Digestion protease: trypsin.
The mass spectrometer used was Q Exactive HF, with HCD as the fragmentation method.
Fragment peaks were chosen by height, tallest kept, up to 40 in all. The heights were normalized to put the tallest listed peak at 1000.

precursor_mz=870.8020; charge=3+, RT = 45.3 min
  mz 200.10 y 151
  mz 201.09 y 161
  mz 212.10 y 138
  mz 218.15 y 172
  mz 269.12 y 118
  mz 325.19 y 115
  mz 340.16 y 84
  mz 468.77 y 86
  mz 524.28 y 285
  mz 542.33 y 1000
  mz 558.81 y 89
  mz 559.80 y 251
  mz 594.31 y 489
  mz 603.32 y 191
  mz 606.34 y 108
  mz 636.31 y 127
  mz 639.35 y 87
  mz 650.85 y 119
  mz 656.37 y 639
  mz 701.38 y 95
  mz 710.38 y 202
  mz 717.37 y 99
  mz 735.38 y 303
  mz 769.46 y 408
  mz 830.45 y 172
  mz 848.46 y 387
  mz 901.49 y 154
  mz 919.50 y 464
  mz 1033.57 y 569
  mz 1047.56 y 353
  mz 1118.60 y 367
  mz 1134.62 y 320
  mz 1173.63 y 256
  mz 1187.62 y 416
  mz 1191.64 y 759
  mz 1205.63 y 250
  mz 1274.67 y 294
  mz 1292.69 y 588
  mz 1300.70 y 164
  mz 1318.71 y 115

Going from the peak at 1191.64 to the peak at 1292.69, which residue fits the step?
Observed difference: 101.05. Matching residue: threonine (T). Residue mass: 101.05.

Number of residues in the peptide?
25 amino acid residues.

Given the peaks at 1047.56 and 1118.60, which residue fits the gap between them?
The separation is 71.04, consistent with alanine (A) at residue mass 71.04.

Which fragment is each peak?
218.15: y2 +AK; 542.33: y5 +PNL; 656.37: y6 +N; 769.46: y7 +L; 1033.57: y9 +YT; 1134.62: y10 +T; 1191.64: y11 +G; 1292.69: y12 +T; 201.09: b2 +EA; 636.31: b6; 735.38: b7 +V; 848.46: b8 +L; 919.50: b9 +A; 1047.56: b10 +Q; 524.28: b10²⁺; 1118.60: b11 +A; 559.80: b11²⁺; 1205.63: b12 +S; 603.32: b12²⁺; 1318.71: b13 +L; 710.38: b14²⁺ +T; 639.35: y6-NH3; 558.81: y10-H2O²⁺; 1173.63: y11-H2O; 1274.67: y12-H2O; 717.37: b7-H2O; 830.45: b8-H2O; 901.49: b9-H2O; 1187.62: b12-H2O; 594.31: b12-H2O²⁺; 1300.70: b13-H2O; 650.85: b13-H2O²⁺; 701.38: b14-H2O²⁺; 200.10: AQ internal; 212.10: NP internal; 325.19: LNP internal

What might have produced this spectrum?
EAIQGHVLAQASLTGTYTLNPNLAK (very high)

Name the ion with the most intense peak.
The ion y5 gives the peak at m/z 542.33; it corresponds to the last 5 residues (PNLAK), charge 1+.

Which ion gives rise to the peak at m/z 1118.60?
For m/z 1118.60, the assignment is b11: the first 11 residues (EAIQGHVLAQA), charge 1+.

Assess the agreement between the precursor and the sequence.
The theoretical value, m/z 870.8010, yields a relative error of +1.1 ppm.